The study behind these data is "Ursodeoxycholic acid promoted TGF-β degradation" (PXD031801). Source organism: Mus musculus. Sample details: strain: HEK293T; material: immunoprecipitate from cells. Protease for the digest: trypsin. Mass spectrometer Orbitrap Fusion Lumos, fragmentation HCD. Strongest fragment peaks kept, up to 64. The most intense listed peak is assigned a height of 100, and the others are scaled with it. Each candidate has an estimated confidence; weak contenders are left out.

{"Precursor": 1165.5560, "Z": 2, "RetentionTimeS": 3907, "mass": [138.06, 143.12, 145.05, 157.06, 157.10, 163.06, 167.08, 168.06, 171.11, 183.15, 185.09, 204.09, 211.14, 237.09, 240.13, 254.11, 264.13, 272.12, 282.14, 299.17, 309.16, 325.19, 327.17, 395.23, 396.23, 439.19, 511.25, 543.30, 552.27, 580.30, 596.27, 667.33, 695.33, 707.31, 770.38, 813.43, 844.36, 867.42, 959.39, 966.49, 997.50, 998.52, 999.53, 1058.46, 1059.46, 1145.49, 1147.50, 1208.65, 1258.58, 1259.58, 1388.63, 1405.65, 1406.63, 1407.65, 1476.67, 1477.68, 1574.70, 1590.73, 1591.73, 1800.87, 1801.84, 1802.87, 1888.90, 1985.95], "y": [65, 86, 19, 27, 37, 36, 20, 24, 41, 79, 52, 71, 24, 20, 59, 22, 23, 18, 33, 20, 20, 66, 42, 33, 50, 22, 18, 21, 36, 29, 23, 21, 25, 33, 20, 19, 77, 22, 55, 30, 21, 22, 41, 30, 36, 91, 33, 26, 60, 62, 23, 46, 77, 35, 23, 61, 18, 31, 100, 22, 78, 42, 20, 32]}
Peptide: GISSPSPIN(deam)AFLSVDHLGGGGESM (70%); alternatively GISSPSPINAFLSVDHLGGGGESM picked at isotope +1 (15%)
Either deamidation, or the instrument picked a heavier isotope.
From protein: Trinucleotide repeat-containing gene 6A protein (Tnrc6a, Q3UHK8)
Protein's organism: Mus musculus
Assigned peaks under the best match: a2 at 143.12; b2 at 171.11; y2 at 237.09; b3-H2O at 240.13; int(SSP-H2O) at 254.11; int(PSP-H2O) at 264.13; int(SSP) at 272.12; int(PSP) at 282.14; b4-H2O at 327.17; int(PSPI) at 395.23; int(SVDH) at 439.19; b6-H2O at 511.25; y8 at 707.31; y9 at 844.36; y10 at 959.39; y11 at 1058.46; y11+i at 1059.46; y12 at 1145.49; y13 at 1258.58; y13+i at 1259.58; y14 at 1405.65; y15 at 1476.67; y16-NH3 at 1574.70; y16 at 1591.73; y18 at 1801.84; y19 at 1888.90; y20 at 1985.95